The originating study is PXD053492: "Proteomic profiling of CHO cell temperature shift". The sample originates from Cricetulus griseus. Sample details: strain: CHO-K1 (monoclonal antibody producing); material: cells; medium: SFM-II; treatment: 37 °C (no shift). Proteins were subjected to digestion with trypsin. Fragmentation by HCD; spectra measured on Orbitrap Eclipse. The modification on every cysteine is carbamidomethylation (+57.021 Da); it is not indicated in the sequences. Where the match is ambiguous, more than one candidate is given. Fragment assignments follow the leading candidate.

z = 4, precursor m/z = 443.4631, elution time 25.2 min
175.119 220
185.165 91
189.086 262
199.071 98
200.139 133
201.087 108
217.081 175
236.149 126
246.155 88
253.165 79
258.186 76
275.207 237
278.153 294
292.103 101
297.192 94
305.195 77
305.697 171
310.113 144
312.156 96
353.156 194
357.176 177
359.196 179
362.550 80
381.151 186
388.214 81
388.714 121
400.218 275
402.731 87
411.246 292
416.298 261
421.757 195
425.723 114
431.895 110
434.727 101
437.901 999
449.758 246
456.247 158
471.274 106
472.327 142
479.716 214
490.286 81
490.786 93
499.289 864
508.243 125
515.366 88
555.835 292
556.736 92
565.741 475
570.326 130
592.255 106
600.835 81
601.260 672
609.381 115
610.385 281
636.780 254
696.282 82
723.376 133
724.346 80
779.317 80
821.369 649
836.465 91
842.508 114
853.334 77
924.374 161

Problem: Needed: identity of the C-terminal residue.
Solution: K, that is, lysine.

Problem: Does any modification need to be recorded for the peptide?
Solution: No, none to report.

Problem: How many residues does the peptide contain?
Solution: The peptide is 17 residues long.

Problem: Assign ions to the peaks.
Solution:
278.153: y2
508.243: y4
821.369: y7
479.716: y8^2
565.741: y10^2
601.260: y11^2
636.780: y12^2
200.139: b2
400.218: b4
499.289: b5
570.326: b6
556.736: y10-H2O^2
592.255: y11-H2O^2
253.165: b3-H2O
310.113: int GDH
381.151: int AGDH

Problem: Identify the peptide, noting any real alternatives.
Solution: AKAEVAAGDHPTDTEMK
Confidence in the match: secure, 99%